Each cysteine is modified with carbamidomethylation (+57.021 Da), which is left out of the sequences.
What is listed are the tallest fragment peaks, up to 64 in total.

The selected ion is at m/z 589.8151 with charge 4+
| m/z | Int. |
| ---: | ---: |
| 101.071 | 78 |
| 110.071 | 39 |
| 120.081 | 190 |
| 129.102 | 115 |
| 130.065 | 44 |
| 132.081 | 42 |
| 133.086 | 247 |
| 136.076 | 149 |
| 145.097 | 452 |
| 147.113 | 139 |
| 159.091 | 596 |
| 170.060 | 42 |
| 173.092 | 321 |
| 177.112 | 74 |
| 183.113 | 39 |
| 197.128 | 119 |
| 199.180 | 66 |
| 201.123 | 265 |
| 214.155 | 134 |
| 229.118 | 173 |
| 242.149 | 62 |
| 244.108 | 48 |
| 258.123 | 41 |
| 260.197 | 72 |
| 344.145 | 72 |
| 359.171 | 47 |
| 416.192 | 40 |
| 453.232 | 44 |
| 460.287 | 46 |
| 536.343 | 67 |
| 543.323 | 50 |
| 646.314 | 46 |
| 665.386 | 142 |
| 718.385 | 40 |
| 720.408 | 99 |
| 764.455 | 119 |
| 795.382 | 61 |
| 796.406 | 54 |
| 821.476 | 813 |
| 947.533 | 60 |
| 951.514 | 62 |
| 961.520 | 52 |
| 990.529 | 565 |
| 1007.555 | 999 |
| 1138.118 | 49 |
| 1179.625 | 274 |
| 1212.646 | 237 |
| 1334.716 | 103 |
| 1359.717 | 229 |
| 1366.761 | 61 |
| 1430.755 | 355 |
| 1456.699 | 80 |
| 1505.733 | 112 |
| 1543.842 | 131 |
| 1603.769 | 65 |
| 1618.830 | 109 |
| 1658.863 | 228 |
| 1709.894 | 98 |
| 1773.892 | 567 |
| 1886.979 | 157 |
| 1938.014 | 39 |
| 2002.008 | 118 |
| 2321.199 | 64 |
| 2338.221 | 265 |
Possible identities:
1) QLLDLDDLAFHQGGLLM[Oxidation]ANKK, probability 99%
Modified residues: oxidation on M17
Elemental formula: C104H170N28O32S
Monoisotopic mass: 2355.2257 Da
Mass error: +2.4 ppm
Cleavages seen: 13 of 20
Order not shown by the fragments: Q1-L2, H11-Q12, G13-L15, L16-M17, A18-K20
Matched peaks: y1 +K = 147.11, y4 +ANK = 460.29, y6 +LM[Oxidation] = 720.41, y9 +GGL = 947.53, y11 +HQ = 1212.65, y12 +F = 1359.72, y13 +A = 1430.76, y14 +L = 1543.84, y15 +D = 1658.86, y16 +D = 1773.89, y17 +L = 1886.98, y18 +D = 2002.01, b2 +QL = 242.15, y1-18 = 129.10, y5-64 = 543.32, y13-64 = 1366.76, y16-64 = 1709.89, y18-64 = 1938.01, b4-17 = 453.23, b7-18 = 795.38, b14-18 = 1505.73, b15-18 = 1618.83, a1 = 101.07, a2 = 214.16, internal DLD = 344.15, immonium H = 110.07, immonium F = 120.08

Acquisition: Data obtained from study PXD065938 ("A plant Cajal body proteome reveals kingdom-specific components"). The sample was sourced from Nicotiana benthamiana. Sample details: material: leaf nuclear fractions and isolated Cajal bodies; extract: fluorescence-activated sorted nuclei and particles, crosslink reversed; method: label-free, Orbitrap Exploris 480, top20 HCD; pooled peak list. The protein sample was treated with trypsin for digestion. Charge deconvolution was applied to those fragments whose charge was readable.